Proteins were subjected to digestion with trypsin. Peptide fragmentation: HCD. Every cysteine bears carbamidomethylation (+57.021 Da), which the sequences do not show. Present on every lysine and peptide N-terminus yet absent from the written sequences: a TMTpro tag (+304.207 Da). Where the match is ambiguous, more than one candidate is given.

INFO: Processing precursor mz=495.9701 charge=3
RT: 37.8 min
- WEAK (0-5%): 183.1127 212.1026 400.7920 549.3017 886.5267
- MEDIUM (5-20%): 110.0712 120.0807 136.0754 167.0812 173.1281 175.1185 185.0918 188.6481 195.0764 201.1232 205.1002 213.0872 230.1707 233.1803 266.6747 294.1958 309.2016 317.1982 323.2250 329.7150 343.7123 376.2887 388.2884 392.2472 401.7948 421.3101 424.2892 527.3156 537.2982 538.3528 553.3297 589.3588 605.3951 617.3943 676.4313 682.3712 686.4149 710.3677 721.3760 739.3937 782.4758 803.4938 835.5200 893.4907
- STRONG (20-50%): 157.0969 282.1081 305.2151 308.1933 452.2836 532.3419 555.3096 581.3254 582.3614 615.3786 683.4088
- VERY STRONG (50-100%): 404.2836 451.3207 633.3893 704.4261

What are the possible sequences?
VQTAVTMK (prob. 99%)

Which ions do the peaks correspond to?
[(173.1281, "internal-VT-28"), (183.1127, "internal-VT-18"), (201.1232, "internal-VT"), (305.2151, "cleaved tag"), (376.2887, "a1"), (404.2836, "b1"), (451.3207, "y1"), (532.3419, "b2"), (582.3614, "y2"), (605.3951, "a3"), (615.3786, "b3-18"), (633.3893, "b3"), (676.4313, "a4"), (683.4088, "y3"), (686.4149, "b4-18"), (704.4261, "b4"), (782.4758, "y4"), (803.4938, "b5"), (886.5267, "b6-18")]

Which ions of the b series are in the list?
b1, b2, b3, b4 and b5.